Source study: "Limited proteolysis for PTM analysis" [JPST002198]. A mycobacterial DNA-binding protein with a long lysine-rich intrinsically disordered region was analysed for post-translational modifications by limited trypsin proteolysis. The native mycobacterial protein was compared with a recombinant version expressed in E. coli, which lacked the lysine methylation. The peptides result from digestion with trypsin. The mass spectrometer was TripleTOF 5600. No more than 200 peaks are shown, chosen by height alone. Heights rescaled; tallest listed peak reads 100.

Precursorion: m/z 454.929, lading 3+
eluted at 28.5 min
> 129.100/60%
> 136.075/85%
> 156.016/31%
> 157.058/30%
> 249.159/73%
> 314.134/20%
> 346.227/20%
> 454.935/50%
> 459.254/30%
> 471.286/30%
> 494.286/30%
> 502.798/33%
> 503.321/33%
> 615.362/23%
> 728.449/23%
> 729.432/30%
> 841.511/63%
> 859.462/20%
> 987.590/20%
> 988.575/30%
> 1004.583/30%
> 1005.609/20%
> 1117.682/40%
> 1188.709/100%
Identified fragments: 459.254 -> y4, 615.362 -> y5 +R, 728.449 -> y6 +L, 841.511 -> y7 +L, 1004.583 -> y8 +Y, 502.798 -> y8 2+, 1117.682 -> y9 +I, 1188.709 -> y10 +A, 494.286 -> y8-NH3 2+, 157.058 -> b2-H2O, 503.321 -> internal IYLL, 136.075 -> immonium Y
Possible sequences:
  SSAIYLLRPTNK	99%
Modified residues: none; Formula: C61H103N17O18; Theoretical neutral mass: 1361.7667 Da; Protein: PTS system galactitol-specific EIIA component (gatA, P69814); Protein positions: 70-81; Observed mass: 1361.765 Da; Order not fixed by the main ion series: P9-K12